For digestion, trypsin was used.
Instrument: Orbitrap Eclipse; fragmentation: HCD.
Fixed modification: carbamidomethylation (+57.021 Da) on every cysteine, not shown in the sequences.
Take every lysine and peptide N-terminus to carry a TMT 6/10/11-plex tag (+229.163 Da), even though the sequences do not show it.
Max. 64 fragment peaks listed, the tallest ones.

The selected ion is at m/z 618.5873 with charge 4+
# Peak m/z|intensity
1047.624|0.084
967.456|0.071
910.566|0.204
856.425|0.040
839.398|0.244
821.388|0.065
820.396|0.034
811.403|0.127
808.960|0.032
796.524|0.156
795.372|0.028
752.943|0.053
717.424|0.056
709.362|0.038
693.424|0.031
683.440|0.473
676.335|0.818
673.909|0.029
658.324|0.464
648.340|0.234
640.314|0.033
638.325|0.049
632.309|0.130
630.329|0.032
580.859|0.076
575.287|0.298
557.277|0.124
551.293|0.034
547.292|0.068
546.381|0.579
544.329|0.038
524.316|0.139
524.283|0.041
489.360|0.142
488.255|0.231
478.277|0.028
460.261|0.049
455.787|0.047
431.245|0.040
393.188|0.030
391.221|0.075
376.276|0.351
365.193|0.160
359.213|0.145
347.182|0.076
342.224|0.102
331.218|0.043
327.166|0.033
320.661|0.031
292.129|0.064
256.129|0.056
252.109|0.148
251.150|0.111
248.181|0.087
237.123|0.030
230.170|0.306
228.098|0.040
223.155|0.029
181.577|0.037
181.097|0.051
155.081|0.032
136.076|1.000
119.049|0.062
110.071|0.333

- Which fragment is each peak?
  {"376.276": "y1", "489.360": "y2", "546.381": "y3", "683.440": "y4", "342.224": "y4 2+", "796.524": "y5", "910.566": "y6", "455.787": "y6 2+", "1047.624": "y7", "524.316": "y7 2+", "580.859": "y8 2+", "673.909": "y10 2+", "717.424": "y11 2+", "752.943": "y12 2+", "359.213": "b1", "488.255": "b2", "575.287": "b3", "676.335": "b4", "839.398": "b5", "967.456": "b6", "557.277": "b3-H2O", "658.324": "b4-H2O", "821.388": "b5-H2O", "331.218": "a1", "460.261": "a2", "547.292": "a3", "648.340": "a4", "811.403": "a5", "223.155": "int(LH-CO)", "251.150": "int(LH)", "252.109": "int(HN)", "292.129": "int(YQ)", "365.193": "int(LHN)", "478.277": "int(LHNI)", "110.071": "H immonium", "136.076": "Y immonium", "230.170": "cleaved tag"}

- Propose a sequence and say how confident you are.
  1) EESTYQASSVLHNIHGLK, 0.99

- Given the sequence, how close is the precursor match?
  The calculated m/z comes out at 618.5878, for an error of -0.8 ppm.

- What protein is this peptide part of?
  Inactive dipeptidyl peptidase 10 (Dpp10, Q6NXK7), residues 699 to 716.

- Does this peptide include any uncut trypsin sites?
  Zero missed sites.